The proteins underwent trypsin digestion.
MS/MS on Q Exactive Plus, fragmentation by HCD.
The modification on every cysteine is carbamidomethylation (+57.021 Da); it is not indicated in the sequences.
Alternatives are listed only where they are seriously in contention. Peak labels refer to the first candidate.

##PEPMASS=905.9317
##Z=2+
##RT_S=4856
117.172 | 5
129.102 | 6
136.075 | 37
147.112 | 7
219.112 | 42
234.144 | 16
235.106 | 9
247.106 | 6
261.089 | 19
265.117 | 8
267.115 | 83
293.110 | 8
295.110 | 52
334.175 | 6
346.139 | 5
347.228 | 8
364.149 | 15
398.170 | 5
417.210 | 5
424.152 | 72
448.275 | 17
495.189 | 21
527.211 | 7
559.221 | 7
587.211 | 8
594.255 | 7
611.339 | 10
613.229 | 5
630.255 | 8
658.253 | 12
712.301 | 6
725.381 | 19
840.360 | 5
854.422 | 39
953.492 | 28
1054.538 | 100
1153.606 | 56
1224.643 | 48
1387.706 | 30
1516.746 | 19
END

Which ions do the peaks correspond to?
mz,ion
147.112,y1
234.144,y2
347.228,y3
448.275,y4
611.339,y5
725.381,y6
854.422,y7
953.492,y8
1054.538,y9
1153.606,y10
1224.643,y11
1387.706,y12
1516.746,y13
295.110,b2
424.152,b3
587.211,b4
658.253,b5
129.102,y1-18
840.360,b7-18
267.115,a2
559.221,a4
630.255,a5
235.106,int(YA)
247.106,int(YT-18)
261.089,int(ME)
265.117,int(YT)
293.110,int(EY)
334.175,int(YAV)
346.139,int(EYA-18)
364.149,int(EYA)
495.189,int(MEYA)
136.075,imm Y

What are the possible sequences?
YMEYAVTVENYTLSK
Match confidence: almost certain, 99%

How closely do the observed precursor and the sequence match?
The theoretical m/z is 905.9320, which gives an error of -0.4 ppm.

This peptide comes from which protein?
ATP citrate synthase (AXG93_1217s1090, A0A176VT24), residues 516 to 530 (other genes whose proteins hold it: 1).

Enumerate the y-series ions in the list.
y1, y2, y3, y4, y5, y6, y7, y8, y9, y10, y11, y12 and y13.

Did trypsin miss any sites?
No, none.